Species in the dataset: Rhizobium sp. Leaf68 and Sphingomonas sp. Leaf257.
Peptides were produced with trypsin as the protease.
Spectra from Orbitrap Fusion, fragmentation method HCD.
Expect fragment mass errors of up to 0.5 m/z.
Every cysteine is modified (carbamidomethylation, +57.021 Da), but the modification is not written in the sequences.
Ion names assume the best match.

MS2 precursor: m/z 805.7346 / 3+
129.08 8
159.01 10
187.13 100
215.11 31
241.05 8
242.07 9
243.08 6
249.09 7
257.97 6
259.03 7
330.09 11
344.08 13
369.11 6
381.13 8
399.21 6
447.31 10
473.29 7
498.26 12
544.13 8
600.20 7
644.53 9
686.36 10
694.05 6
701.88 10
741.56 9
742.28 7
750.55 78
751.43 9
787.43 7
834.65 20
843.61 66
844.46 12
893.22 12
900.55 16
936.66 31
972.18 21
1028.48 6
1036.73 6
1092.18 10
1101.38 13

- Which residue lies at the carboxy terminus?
  K = lysine.

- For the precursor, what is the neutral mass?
  2414.182 Da, calculated as (m/z − 1.00728) × 3.

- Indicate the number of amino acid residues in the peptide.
  21 residues long.

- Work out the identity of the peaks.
  187.13 a2+
750.55 y13++
843.61 y14++
215.11 b2+
936.66 y16++
972.18 y17++
834.65 y14-H2O++
900.55 y8+
1101.38 y19++
344.08 b3+
893.22 y15++
447.31 y4+
159.01 Imm-W
701.88 y12++
1092.18 y19-H2O++
644.53 y11++
741.56 y13-H2O++
129.08 y1-H2O+
473.29 b4+
1036.73 y18++
1028.48 y9+

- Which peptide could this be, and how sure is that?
  1. TIEEASVWPDCVKPLKDENGK | 99%

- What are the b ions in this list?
  b2, b3 and b4.

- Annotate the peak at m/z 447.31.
  Assignment for m/z 447.31: y4+, i.e. the last 4 residues (ENGK), charge 1+.

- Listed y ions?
  y4, y8, y9, y11, y12, y13, y14, y15, y16, y17, y18 and y19.